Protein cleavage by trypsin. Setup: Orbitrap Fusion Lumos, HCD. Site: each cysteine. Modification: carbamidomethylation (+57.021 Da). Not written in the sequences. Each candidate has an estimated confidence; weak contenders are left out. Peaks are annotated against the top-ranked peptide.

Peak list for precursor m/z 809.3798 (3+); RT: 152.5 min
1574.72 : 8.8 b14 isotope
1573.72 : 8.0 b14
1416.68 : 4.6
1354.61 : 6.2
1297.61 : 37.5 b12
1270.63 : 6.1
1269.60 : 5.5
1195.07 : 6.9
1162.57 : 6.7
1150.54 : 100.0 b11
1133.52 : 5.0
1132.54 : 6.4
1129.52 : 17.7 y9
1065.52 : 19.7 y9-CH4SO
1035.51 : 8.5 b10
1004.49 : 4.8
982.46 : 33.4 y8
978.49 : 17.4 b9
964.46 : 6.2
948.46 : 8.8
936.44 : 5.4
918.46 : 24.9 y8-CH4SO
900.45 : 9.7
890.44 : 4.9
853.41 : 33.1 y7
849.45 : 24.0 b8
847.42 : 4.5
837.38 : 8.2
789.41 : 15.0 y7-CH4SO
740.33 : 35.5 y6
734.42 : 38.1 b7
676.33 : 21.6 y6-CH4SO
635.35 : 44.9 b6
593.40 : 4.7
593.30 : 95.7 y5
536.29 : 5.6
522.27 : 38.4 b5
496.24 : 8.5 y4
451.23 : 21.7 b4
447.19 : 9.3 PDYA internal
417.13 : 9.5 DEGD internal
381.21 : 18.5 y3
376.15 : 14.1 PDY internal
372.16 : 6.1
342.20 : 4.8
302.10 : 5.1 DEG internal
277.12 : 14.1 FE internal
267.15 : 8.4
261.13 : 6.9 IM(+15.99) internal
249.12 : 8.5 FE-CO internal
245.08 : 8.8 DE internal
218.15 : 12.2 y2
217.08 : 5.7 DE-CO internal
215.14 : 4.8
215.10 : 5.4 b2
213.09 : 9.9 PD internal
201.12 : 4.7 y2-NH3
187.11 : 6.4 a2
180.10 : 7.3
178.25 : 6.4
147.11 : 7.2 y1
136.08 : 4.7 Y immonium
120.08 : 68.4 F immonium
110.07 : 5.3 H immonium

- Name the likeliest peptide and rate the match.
  DVVHALVDEGDFFEIM(+15.99)PDYAK
Certainty: 99%

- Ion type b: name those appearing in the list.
  b2, b4, b5, b6, b7, b8, b9, b10, b11, b12 and b14.

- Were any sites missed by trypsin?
  Zero missed sites.